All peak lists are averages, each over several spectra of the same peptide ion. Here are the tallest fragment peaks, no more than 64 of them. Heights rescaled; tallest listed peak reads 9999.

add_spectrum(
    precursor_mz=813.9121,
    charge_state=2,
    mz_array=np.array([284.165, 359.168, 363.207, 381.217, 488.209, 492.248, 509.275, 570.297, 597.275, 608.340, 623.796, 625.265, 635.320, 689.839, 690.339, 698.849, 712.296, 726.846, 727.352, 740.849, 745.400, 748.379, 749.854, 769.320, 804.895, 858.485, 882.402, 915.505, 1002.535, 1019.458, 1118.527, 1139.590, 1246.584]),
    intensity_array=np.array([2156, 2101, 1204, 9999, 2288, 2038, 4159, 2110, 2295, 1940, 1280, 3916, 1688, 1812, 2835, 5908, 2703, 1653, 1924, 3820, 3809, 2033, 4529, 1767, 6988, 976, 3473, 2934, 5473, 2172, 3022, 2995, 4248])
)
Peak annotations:
y2	284.165
y3	381.217
y4	509.275
y5	608.340
y6	745.400
y7	858.485
y8	915.505
y9	1002.535
y10	1139.590
y10++	570.297
y12++	698.849
y13++	748.379
b3	359.168
b4	488.209
b5	625.265
b6	712.296
b7	769.320
b8	882.402
b9	1019.458
b10	1118.527
b11	1246.584
b11++	623.796
b13++	740.849
y3-H2O	363.207
y4-NH3	492.248
y12-H2O++	689.839
y12-NH3++	690.339
a5	597.275
precursor-H2O++	804.895
Plausible peptides:
- MVQEHSGLHVQPHK [firm, 99%]
PTMs: none | Formula: C70H111N23O20S | Theoretical neutral mass: 1625.8096 Da | Order taken from the database: none

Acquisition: The biological material was derived from Zea mays. Precursors were fragmented using CID.